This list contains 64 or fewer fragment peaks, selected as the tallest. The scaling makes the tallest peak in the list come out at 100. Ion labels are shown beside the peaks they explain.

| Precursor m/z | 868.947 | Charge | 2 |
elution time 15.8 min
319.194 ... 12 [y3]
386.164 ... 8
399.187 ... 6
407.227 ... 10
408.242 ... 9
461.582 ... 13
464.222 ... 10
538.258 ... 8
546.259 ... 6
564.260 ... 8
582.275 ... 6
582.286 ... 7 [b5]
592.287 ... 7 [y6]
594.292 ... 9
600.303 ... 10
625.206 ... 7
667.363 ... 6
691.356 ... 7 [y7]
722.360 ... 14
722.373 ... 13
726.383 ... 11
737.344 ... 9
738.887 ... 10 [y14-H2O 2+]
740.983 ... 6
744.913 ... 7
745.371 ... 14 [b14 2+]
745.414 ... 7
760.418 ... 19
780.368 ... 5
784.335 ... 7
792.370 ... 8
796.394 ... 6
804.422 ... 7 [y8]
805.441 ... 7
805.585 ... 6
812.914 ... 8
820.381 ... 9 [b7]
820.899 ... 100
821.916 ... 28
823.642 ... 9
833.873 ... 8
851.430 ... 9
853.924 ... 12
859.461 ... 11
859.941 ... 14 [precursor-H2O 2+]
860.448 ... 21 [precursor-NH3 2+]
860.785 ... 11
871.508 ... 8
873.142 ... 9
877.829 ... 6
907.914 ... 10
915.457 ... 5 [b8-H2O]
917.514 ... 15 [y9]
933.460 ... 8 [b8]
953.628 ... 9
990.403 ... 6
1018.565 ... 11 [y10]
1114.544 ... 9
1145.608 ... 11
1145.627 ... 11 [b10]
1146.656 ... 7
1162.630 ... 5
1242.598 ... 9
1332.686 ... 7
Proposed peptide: LEHTTHTLLVGESATK
Probability correct: 0.75
Neutral mass: 1735.879 Da

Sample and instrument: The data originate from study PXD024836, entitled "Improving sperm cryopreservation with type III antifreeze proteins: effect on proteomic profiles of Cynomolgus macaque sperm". The sample: organism: Macaca fascicularis; material: sperm. Protease used: trypsin. The mass spectrometer was timsTOF Pro.